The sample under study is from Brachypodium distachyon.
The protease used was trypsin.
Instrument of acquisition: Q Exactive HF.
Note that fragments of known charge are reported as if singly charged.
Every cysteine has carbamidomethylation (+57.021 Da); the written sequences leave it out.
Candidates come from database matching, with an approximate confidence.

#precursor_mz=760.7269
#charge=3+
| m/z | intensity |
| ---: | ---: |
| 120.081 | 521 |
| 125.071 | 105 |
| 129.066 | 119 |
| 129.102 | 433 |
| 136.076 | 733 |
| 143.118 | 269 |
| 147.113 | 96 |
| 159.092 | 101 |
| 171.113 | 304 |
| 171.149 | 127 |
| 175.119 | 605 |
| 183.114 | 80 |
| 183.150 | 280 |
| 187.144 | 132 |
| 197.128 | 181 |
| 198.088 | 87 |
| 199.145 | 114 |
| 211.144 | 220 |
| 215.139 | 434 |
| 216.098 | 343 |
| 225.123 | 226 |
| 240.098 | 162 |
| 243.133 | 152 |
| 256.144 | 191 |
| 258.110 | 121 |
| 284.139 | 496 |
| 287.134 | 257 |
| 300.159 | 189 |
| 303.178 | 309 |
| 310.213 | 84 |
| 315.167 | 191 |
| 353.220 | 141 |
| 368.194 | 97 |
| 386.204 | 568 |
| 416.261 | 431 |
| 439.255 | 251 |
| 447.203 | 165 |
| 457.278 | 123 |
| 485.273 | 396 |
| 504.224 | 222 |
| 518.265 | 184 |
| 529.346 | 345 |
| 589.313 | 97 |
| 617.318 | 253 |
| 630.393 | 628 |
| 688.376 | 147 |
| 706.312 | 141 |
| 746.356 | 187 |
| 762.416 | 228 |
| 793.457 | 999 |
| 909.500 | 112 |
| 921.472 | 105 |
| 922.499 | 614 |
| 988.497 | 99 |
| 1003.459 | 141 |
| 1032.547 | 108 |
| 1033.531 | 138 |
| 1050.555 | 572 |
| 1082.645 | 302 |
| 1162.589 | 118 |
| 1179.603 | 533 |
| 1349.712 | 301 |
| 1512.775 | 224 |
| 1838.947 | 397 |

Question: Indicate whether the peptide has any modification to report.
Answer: Nope.

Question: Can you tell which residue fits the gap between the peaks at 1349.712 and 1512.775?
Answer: A gap of 163.063 fits tyrosine (Y), residue mass 163.063.

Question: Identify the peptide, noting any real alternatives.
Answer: VASQVPWYGIEQEYTLLQR
Confidence: very high
Could also be: nothing close

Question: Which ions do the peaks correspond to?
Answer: y6 at 793.457 | Imm-Y at 136.076 | y5 at 630.393 | y7 at 922.499 | y1 at 175.119 | y8 at 1050.555 | b4 at 386.204 | y9 at 1179.603 | int. PW at 284.139 | int. TL at 215.139 | y3 at 416.261 | b5 at 485.273 | y4 at 529.346 | int. SQ at 216.098 | y2 at 303.178 | b2 at 171.113 | y11 at 1349.712 | a2 at 143.118 | int. ASQ at 287.134 | int. IE-H2O at 225.123 | y12 at 1512.775 | int. PWYG at 504.224 | int. PW-CO at 256.144 | int. SQV at 315.167 | int. PWYGIE at 746.356 | int. VP at 197.128 | int. PWY at 447.203 | int. EQ-H2O at 240.098 | int. IE at 243.133 | y8-NH3 at 1033.531 | int. TL-CO at 187.144 | a5 at 457.278 | int. EQ at 258.110 | y8-H2O at 1032.547 | Imm-W at 159.092 | b9 at 988.497 | b4-H2O at 368.194 | int. SQ-H2O at 198.088

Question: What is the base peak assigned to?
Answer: m/z 793.457, ion y6, the last 6 residues (YTLLQR), charge 1+.